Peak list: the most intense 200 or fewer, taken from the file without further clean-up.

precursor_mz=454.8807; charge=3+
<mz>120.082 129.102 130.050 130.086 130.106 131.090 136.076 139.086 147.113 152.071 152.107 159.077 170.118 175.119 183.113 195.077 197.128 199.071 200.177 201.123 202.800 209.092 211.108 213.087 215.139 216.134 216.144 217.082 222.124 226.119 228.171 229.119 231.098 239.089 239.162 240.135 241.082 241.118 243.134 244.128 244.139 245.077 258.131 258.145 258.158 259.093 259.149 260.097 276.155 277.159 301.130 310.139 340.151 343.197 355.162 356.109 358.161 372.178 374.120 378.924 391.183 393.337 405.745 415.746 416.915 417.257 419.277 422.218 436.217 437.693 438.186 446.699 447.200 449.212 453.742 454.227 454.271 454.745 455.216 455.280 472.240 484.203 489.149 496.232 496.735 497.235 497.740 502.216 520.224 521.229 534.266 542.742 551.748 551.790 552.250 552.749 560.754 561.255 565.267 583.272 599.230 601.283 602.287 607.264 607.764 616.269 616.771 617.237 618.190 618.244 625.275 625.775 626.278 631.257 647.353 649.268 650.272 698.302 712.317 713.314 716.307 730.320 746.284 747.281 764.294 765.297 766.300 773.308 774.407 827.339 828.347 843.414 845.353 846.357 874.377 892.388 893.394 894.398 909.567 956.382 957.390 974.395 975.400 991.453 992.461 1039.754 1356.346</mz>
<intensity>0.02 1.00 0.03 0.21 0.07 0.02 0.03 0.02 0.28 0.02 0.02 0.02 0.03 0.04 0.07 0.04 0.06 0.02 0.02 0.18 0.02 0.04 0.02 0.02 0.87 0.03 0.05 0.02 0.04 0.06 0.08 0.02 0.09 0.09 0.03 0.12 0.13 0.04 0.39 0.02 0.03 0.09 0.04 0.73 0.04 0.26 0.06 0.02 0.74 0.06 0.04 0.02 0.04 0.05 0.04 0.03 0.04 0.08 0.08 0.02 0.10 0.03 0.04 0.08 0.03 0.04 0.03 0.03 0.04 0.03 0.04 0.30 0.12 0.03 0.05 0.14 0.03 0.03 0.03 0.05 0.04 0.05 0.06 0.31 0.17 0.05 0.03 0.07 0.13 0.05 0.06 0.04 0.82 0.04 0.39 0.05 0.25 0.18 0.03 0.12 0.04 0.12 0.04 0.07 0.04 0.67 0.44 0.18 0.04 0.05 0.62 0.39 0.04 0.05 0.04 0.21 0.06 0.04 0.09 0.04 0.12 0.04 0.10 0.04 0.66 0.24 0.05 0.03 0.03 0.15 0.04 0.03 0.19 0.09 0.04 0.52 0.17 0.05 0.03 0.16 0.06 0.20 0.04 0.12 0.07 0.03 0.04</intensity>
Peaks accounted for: y1 +K at 147.113 | y2 +E at 276.155 | y3 +D at 391.183 | y4 +E at 520.224 | y5 +E at 649.268 | y6 +D at 764.294 | y7 +K at 892.388 | y7 2+ at 446.699 | y8 +V at 991.453 | y8 2+ at 496.232 | y9 2+ +E at 560.754 | y10 2+ +E at 625.275 | b2 +LE at 243.134 | b3 +E at 372.178 | b7 at 843.414 | y1-H2O at 129.102 | y1-NH3 at 130.086 | y2-H2O at 258.145 | y4-H2O at 502.216 | y5-H2O at 631.257 | y6-H2O at 746.284 | y7-H2O at 874.377 | y7-H2O 2+ at 437.693 | y7-NH3 2+ at 438.186 | y9-H2O 2+ at 551.748 | y10-H2O 2+ at 616.269 | a2 at 215.139 | int VK-CO at 200.177 | int EV-CO at 201.123 | int EV-H2O at 211.108 | int KD-CO at 216.134 | int DE-CO at 217.082 | int VK at 228.171 | int EV at 229.119 | int EE-CO at 231.098 | int EE-H2O at 241.082 | int KD at 244.128 | int DE at 245.077 | int EE at 259.093 | int EEV-H2O at 340.151 | int VKD at 343.197 | int DEE-H2O at 356.109 | int EEV at 358.161 | int DEE at 374.120 | int EVKD at 472.240 | int DEED at 489.149 | y1-H2O iso1 at 130.106 | y1-NH3 iso1 at 131.090 | a2 iso1 at 216.144 | b2 iso1 at 244.139 | y2-H2O iso1 at 259.149 | int EE iso1 at 260.097 | y2 iso1 at 277.159 | y7 2+ iso1 at 447.200 | y8 2+ iso1 at 496.735 | y8 2+ iso2 at 497.235 | y8 2+ iso3 at 497.740 | y4 iso1 at 521.229 | y9-H2O 2+ iso1 at 552.250 | y9-H2O 2+ iso2 at 552.749 | y9 2+ iso1 at 561.255 | y10-H2O 2+ iso1 at 616.771 | y10 2+ iso1 at 625.775 | y10 2+ iso2 at 626.278 | y5 iso1 at 650.272 | y6-H2O iso1 at 747.281 | y6 iso1 at 765.297 | y6 iso2 at 766.300 | y7 iso1 at 893.394 | y7 iso2 at 894.398 | y8 iso1 at 992.461
What it could be:
  LEEVKDEEDEK [99%]
PTMs: none
Theoretical neutral mass: 1361.6198 Da
Error: +0.3 ppm
Explained intensity: 77%
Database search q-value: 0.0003
From protein: Heat shock protein 90 homolog (HSP90, P46598)
Species: Candida albicans
Precursor neutral mass: 1361.620 Da
Order not fixed by the main ion series: none

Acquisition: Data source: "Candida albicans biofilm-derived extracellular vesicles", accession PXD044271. Sample from Candida albicans. Sample conditions: strain: SC5314; material: biofilm-derived extracellular vesicles; medium: RPMI 1640 with HEPES; time: 48 h biofilm growth. Proteolysis: trypsin. The instrument used was Q Exactive HF.